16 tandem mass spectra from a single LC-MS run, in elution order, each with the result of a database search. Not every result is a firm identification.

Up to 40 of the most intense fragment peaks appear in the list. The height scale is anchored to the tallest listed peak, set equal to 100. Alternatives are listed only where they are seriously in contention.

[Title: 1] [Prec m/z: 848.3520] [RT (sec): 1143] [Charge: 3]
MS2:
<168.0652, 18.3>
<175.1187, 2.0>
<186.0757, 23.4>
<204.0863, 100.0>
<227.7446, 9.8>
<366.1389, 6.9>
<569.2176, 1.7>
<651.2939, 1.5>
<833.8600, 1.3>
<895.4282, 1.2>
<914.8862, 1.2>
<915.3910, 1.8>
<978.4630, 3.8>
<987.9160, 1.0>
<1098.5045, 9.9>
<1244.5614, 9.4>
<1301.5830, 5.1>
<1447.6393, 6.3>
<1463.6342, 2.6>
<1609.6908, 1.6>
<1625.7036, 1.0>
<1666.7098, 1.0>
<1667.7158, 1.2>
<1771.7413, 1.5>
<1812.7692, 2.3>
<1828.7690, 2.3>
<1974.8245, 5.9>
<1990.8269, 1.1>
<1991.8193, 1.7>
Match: no peptide assigned

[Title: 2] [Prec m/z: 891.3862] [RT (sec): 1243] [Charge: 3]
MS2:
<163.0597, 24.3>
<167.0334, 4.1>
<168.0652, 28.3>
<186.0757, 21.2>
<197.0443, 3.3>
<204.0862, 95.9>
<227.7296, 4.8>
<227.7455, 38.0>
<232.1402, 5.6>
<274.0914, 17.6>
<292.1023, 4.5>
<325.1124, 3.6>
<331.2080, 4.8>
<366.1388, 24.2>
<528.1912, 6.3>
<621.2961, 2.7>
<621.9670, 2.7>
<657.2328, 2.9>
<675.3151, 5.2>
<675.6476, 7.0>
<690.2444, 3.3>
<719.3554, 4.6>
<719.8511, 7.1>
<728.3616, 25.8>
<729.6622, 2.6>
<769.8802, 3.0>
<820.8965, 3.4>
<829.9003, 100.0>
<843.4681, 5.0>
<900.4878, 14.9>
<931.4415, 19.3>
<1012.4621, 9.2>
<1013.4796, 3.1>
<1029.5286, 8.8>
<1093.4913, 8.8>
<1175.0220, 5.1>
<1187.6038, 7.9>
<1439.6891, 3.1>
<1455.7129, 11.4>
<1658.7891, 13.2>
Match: GPNGTEGPSQTVVGR carrying about 1216 Da of N-glycan of unsettled composition
Probability: 90%
Peak labels: Y1++ = 829.9003, ox HexNAc = 204.0862, ox HexNAc-2H2O = 168.0652, Y0++ = 728.3616, ox HexHexNAc = 366.1388, ox HexNAc-H2O = 186.0757, Y2++ = 931.4415, y9 = 900.4878, Y1 = 1658.7891, Y0 = 1455.7129, Y3++ = 1012.4621, y10 = 1029.5286, Y4++ = 1093.4913, y12 = 1187.6038, Y3+++ isotope = 675.6476, ox Hex2HexNAc = 528.1912, y2 = 232.1402, Y3+++ = 675.3151, y8 = 843.4681, y3 = 331.2080, Y2+++ = 621.2961

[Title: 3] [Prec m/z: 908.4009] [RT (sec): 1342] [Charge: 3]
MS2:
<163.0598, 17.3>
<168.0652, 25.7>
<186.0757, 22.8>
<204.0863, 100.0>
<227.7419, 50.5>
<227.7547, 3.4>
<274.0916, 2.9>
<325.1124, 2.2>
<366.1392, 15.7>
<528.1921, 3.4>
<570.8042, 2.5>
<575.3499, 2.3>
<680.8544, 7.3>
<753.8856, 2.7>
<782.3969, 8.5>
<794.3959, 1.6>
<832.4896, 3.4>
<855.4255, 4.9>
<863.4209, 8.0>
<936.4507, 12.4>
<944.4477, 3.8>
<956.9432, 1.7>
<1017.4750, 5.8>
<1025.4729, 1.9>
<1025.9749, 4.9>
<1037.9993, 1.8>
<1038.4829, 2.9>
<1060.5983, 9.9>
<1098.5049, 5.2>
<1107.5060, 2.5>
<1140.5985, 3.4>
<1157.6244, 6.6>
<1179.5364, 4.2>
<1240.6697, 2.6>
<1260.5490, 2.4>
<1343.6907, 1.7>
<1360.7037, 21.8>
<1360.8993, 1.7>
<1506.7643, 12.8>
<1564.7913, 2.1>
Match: NPN(HexNAc3Hex5Fuc1)GTVTVISR
Probability: 90%
Precursor error: +0.3 ppm | Matched intensity: 63% | Bonds covered: 2 of 10 | Stretches of unproven order: N1-N3, G4-V6, T7-R11
Peak labels: ox HexNAc = 204.0863, ox HexNAc-2H2O = 168.0652, ox HexNAc-H2O = 186.0757, Y1 = 1360.7037, ox HexHexNAc = 366.1392, Y1+Fuc = 1506.7643, Y2++ = 782.3969, Y3++ = 863.4209, Y1++ = 680.8544, Y0 = 1157.6244, Y2+Fuc++ = 855.4255, Y4++ = 944.4477, y8 = 832.4896, ox Hex2HexNAc = 528.1921, Y1+Fuc++ = 753.8856, y5 = 575.3499, Y5++ = 1025.4729

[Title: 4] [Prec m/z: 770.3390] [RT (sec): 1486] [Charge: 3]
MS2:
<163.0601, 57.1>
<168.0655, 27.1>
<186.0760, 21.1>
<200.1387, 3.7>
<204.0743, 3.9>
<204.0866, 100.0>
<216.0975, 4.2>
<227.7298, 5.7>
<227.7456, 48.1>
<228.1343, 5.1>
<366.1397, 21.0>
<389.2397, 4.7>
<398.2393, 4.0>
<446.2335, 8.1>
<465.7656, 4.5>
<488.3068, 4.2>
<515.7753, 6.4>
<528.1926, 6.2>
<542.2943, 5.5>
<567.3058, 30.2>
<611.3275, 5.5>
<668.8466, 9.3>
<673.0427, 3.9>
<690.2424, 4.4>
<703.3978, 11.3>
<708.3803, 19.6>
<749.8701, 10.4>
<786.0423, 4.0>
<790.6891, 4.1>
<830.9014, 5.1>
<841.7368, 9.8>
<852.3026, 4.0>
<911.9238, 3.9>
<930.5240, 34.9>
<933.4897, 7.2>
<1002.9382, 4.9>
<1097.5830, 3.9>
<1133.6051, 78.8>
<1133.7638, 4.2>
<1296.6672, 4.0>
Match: N(HexNAc2Hex6)ISQVLEK
Probability: 90%
Precursor error: +0.6 ppm | Matched intensity: 66% | Bonds covered: 3 of 7 | Stretches of unproven order: N1-I2, S3-Q4, L6-K8
Peak labels: ox HexNAc = 204.0866, Y1 = 1133.6051, Y0 = 930.5240, Y1++ = 567.3058, ox HexNAc-2H2O = 168.0655, ox HexNAc-H2O = 186.0760, ox HexHexNAc = 366.1397, y6 = 703.3978, Y3++ = 749.8701, Y2++ = 668.8466, Y2+++ = 446.2335, ox Hex2HexNAc = 528.1926, b5 = 542.2943, Y4++ = 830.9014, b2 = 228.1343, y3 = 389.2397, Y0++ = 465.7656, internal SQ = 216.0975, y4 = 488.3068, Y5++ = 911.9238, a2 = 200.1387

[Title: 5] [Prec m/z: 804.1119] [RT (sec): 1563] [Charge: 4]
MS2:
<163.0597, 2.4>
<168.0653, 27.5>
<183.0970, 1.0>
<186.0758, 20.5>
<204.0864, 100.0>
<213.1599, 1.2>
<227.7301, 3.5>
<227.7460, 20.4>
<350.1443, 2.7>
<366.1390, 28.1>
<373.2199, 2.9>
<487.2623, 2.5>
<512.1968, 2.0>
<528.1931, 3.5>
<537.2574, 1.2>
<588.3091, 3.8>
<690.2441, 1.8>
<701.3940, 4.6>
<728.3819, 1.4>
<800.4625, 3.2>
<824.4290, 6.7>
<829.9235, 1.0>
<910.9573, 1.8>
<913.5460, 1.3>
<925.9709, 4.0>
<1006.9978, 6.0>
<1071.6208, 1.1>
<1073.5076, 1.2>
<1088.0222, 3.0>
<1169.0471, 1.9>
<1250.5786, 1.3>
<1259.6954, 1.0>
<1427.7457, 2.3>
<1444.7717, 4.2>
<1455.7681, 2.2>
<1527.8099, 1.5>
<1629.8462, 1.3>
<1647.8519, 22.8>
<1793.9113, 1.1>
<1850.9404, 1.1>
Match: AN(HexNAc4Hex5Fuc1)STGTLVITNPTR
Probability: 90%
Precursor error: +3.4 ppm | Matched intensity: 84% | Bonds covered: 8 of 13 | Stretches of unproven order: A1-N2, S3-T4, G5-T6, P12-R14
Peak labels: ox HexNAc = 204.0864, ox HexHexNAc = 366.1390, ox HexNAc-2H2O = 168.0653, Y1 = 1647.8519, ox HexNAc-H2O = 186.0758, Y1++ = 824.4290, Y3++ = 1006.9978, y6 = 701.3940, Y0 = 1444.7717, Y2++ = 925.9709, y5 = 588.3091, ox Hex2HexNAc = 528.1931, y7 = 800.4625, Y4++ = 1088.0222, y3 = 373.2199, y4 = 487.2623, ox HexHexNAcFuc = 512.1968, Y5++ = 1169.0471, y8 = 913.5460, internal LV = 213.1599, Y1+Fuc = 1793.9113, y10 = 1071.6208, Y2 = 1850.9404, y12 = 1259.6954

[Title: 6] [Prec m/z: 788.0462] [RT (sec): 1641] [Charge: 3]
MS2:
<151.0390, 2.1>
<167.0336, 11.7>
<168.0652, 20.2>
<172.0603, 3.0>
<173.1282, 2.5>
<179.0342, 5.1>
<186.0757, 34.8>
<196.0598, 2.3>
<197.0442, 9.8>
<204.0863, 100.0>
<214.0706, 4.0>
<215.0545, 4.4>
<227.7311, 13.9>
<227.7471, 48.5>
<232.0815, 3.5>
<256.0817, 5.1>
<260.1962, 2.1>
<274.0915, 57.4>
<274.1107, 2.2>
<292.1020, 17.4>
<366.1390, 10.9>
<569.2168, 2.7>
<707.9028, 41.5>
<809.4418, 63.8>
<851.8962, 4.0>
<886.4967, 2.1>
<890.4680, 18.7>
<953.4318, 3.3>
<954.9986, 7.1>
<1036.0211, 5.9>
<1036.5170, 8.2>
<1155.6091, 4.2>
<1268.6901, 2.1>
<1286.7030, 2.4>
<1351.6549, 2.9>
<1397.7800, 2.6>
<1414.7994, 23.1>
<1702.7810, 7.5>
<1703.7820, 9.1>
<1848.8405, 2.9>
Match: no confident match

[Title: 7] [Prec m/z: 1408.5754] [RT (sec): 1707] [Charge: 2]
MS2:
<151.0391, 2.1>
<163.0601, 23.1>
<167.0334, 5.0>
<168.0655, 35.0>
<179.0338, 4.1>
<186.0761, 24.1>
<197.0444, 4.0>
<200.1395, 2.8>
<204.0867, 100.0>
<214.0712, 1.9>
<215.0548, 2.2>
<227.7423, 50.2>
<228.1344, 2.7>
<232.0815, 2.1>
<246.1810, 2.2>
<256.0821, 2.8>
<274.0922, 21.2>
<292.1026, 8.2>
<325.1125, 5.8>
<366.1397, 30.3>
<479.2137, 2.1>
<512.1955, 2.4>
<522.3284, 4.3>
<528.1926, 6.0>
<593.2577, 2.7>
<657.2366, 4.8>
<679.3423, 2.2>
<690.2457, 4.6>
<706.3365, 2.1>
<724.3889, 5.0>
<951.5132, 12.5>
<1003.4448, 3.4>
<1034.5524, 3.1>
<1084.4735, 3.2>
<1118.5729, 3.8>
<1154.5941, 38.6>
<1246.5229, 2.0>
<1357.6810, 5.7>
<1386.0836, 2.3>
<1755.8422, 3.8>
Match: NISDYLVK plus an N-glycan near 1865 Da; its composition is open
Probability: 90%
Peak labels: ox HexNAc = 204.0867, Y1 = 1154.5941, ox HexNAc-2H2O = 168.0655, ox HexHexNAc = 366.1397, ox HexNAc-H2O = 186.0761, Y0 = 951.5132, ox Hex2HexNAc = 528.1926, Y2 = 1357.6810, y6 = 724.3889, y4 = 522.3284, a2 = 200.1395, b5 = 593.2577, b2 = 228.1344, Y2++ = 679.3423, y2 = 246.1810, b6 = 706.3365, internal ISDY = 479.2137

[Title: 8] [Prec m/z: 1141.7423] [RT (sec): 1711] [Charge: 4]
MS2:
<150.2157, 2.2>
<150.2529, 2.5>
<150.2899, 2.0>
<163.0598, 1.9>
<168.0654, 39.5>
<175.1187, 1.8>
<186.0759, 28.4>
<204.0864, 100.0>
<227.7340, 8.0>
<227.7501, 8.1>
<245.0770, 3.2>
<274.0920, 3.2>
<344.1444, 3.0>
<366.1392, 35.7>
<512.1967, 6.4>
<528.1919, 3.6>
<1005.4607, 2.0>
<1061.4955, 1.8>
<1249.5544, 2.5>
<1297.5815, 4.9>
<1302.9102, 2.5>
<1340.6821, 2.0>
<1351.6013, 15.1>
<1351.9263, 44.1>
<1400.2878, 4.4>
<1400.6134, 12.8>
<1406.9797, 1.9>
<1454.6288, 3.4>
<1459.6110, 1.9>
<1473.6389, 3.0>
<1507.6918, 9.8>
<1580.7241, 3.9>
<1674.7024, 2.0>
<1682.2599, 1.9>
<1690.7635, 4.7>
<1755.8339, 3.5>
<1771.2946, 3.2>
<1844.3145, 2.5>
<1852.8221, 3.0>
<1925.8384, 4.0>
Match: EDVVFTC(cam)QVEHDSQPAITENHTVR carrying about 1753 Da of N-glycan of unsettled composition
Probability: 90%
Peak labels: ox HexNAc = 204.0864, ox HexNAc-2H2O = 168.0654, ox HexHexNAc = 366.1392, ox HexNAc-H2O = 186.0759, Y1++ = 1507.6918, ox HexHexNAcFuc = 512.1967, Y1+Fuc++ = 1580.7241, ox Hex2HexNAc = 528.1919, b2 = 245.0770, Y4++ = 1771.2946, b3 = 344.1444, Y1+++ = 1005.4607, b14 = 1674.7024, Y2+Fuc++ = 1682.2599, b12 = 1459.6110, y1 = 175.1187

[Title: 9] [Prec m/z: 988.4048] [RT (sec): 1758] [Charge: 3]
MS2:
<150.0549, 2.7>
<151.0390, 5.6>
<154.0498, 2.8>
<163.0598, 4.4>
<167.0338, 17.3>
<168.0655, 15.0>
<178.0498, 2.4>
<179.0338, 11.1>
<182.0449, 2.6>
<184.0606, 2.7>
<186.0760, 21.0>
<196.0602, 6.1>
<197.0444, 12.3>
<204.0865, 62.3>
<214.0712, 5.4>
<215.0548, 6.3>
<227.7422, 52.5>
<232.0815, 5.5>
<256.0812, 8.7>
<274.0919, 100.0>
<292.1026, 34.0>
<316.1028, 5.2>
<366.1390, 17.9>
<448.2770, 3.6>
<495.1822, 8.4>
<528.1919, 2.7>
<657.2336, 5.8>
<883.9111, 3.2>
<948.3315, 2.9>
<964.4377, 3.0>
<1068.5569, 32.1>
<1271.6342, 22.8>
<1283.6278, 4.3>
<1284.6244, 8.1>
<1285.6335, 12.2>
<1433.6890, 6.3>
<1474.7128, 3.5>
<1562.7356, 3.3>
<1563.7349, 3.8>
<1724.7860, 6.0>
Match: none found

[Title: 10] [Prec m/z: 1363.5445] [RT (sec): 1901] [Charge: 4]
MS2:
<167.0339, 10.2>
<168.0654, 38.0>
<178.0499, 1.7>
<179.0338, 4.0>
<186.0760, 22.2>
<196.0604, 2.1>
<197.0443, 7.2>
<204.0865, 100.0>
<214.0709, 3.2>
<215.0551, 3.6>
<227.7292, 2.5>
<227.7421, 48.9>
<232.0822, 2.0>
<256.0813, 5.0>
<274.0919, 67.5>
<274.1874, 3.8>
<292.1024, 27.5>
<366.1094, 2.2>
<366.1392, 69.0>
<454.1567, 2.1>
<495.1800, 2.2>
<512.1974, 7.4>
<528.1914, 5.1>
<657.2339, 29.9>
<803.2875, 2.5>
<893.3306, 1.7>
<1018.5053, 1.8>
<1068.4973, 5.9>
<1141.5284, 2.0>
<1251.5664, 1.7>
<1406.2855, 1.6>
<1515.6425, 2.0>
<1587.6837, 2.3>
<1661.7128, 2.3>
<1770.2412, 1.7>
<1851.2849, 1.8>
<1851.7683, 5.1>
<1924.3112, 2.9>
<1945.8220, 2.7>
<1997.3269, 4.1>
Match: no reliable match

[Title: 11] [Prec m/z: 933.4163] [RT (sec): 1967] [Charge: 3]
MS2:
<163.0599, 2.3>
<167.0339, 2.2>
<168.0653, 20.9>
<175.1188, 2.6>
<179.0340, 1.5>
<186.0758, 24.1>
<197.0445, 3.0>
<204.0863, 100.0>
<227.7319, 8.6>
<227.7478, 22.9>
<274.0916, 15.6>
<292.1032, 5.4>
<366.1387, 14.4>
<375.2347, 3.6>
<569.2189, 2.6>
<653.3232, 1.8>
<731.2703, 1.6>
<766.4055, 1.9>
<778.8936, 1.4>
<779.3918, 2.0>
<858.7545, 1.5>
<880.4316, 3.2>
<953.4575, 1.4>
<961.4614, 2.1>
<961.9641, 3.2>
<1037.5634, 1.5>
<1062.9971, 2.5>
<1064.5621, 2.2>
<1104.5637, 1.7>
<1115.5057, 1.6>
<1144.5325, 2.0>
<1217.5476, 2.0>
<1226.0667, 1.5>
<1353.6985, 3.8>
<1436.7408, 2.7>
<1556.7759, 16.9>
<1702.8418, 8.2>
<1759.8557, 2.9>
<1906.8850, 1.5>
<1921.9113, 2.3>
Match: TNTSALLYDSLR, glycosylated (about 1445 Da of glycan, composition uncertain)
Probability: 90%
Peak labels: ox HexNAc = 204.0863, ox HexNAc-H2O = 186.0758, ox HexNAc-2H2O = 168.0653, Y1 = 1556.7759, ox HexHexNAc = 366.1387, Y1+Fuc = 1702.8418, Y0 = 1353.6985, y3 = 375.2347, Y2++ = 880.4316, Y2 = 1759.8557, y1 = 175.1188, Y3 = 1921.9113, b9-H2O = 961.4614, Y1++ isotope = 779.3918, y6 = 766.4055, y5 = 653.3232, y9 = 1037.5634, Y2+Fuc++ = 953.4575, Y1++ = 778.8936

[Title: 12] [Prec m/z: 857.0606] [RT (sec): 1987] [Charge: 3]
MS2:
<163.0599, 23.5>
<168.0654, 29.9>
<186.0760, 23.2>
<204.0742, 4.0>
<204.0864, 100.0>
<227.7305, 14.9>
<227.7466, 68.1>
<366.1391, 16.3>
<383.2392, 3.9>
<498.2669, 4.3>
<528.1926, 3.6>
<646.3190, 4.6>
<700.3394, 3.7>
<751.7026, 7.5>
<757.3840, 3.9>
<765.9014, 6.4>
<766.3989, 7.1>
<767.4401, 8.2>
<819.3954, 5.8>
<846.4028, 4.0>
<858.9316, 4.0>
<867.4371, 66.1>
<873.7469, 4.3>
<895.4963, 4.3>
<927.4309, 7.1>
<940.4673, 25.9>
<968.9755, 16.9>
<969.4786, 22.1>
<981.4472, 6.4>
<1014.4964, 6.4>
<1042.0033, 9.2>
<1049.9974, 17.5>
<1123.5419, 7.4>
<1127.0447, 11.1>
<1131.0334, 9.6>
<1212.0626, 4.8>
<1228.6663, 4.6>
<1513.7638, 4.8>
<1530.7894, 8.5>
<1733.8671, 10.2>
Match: TN(HexNAc2Hex3Fuc1)SSFVQGLVDHVK
Probability: 90%
Precursor error: +0.4 ppm | Matched intensity: 69% | Bonds covered: 5 of 13 | Stretches of unproven order: T1-S3, S4-V6, G8-V10, H12-K14
Peak labels: ox HexNAc = 204.0864, Y1++ = 867.4371, ox HexNAc-2H2O = 168.0654, Y1+Fuc++ = 940.4673, ox HexNAc-H2O = 186.0760, Y2++ isotope = 969.4786, Y3++ = 1049.9974, Y2++ = 968.9755, ox HexHexNAc = 366.1391, Y1 = 1733.8671, Y4++ = 1131.0334, Y2+Fuc++ = 1042.0033, Y0 = 1530.7894, y7 = 767.4401, Y0++ isotope = 766.3989, Y0++ = 765.9014, Y5++ = 1212.0626, y11 = 1228.6663, Y2+++ = 646.3190, y8 = 895.4963, y4 = 498.2669, y3 = 383.2392, Y3+++ = 700.3394, ox Hex2HexNAc = 528.1926

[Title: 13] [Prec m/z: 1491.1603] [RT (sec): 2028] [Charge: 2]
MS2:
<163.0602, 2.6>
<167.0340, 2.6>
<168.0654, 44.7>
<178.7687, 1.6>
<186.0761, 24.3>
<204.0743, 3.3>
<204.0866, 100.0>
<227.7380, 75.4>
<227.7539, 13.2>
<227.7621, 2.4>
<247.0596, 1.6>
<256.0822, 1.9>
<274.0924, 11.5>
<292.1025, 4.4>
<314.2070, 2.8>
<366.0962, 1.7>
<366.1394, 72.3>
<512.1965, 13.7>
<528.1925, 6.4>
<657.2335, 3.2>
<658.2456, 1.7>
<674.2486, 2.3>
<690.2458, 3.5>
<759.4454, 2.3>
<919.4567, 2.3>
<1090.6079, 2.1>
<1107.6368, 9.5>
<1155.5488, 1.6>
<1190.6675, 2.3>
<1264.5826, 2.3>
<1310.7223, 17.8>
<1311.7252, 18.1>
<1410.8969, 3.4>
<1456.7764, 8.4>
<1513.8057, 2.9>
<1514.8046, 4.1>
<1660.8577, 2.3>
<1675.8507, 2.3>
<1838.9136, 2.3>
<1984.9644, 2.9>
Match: VLTLANFTTK, glycosylated (about 1874 Da of glycan, composition uncertain)
Probability: 90%
Peak labels: ox HexNAc = 204.0866, ox HexHexNAc = 366.1394, ox HexNAc-2H2O = 168.0654, ox HexNAc-H2O = 186.0761, Y1 isotope = 1311.7252, Y1 = 1310.7223, ox HexHexNAcFuc = 512.1965, Y0 = 1107.6368, Y1+Fuc = 1456.7764, ox Hex2HexNAc = 528.1925, Y2 isotope = 1514.8046, Y2 = 1513.8057, b3 = 314.2070, Y4++ = 919.4567, b7 = 759.4454, Y3 = 1675.8507

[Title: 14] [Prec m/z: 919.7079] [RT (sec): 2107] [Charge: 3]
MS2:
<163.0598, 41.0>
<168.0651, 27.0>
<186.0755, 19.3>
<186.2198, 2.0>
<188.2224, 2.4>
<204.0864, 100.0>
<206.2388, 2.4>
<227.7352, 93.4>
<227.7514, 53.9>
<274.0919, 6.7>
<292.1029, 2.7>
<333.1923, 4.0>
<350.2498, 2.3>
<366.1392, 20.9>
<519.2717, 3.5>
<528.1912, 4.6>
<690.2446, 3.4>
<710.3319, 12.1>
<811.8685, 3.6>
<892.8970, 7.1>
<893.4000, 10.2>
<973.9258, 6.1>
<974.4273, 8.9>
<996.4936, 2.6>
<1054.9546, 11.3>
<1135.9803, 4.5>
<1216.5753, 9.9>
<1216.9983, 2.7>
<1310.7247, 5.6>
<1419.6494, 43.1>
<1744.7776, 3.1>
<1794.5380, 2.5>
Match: GYNVTYWWK carrying about 1541 Da of N-glycan of unsettled composition
Probability: 90%
Peak labels: ox HexNAc = 204.0864, Y1 = 1419.6494, ox HexNAc-2H2O = 168.0651, ox HexHexNAc = 366.1392, ox HexNAc-H2O = 186.0755, Y1++ = 710.3319, Y5++ = 1054.9546, Y3++ isotope = 893.4000, Y0 = 1216.5753, Y4++ isotope = 974.4273, Y3++ = 892.8970, Y4++ = 973.9258, ox Hex2HexNAc = 528.1912, y2 = 333.1923, Y2++ = 811.8685, y3 = 519.2717, y7 = 996.4936

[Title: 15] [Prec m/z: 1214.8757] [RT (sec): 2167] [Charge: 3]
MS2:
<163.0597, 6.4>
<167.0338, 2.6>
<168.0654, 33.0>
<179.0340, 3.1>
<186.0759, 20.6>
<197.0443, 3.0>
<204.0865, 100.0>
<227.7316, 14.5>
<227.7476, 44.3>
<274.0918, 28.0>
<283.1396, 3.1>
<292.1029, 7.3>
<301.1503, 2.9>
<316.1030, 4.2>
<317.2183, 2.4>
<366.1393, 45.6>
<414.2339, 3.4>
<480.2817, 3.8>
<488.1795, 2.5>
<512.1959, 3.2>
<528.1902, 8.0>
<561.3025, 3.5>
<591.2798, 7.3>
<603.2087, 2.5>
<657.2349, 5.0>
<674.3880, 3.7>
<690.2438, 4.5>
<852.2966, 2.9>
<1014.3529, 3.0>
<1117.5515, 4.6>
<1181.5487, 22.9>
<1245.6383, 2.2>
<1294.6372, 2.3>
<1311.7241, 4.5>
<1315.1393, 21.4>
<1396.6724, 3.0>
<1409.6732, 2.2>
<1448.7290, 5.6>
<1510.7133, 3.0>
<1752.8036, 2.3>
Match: unassigned

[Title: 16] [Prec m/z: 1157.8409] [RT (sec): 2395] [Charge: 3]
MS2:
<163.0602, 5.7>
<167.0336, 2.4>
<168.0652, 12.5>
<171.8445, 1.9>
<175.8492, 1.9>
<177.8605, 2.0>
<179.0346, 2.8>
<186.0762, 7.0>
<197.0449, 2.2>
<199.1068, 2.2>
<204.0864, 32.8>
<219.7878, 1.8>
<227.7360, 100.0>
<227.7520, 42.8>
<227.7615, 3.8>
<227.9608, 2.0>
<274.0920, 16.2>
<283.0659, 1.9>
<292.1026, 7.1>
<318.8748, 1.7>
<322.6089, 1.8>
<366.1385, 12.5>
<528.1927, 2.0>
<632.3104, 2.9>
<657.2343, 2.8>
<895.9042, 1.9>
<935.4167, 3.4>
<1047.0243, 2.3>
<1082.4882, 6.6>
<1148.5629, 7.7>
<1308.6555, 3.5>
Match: GLWNNTVLIFSTDNGGQTR, glycosylated (about 1378 Da of glycan, composition uncertain)
Probability: 90%
Peak labels: ox HexNAc = 204.0864, ox HexNAc-2H2O = 168.0652, ox HexHexNAc = 366.1385, Y1++ = 1148.5629, ox HexNAc-H2O = 186.0762, y10 = 1082.4882, y12 = 1308.6555, y9 = 935.4167, y6 = 632.3104, Y0++ = 1047.0243, ox Hex2HexNAc = 528.1927

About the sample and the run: Cleavage enzyme: trypsin. Spectra were acquired by HCD fragmentation.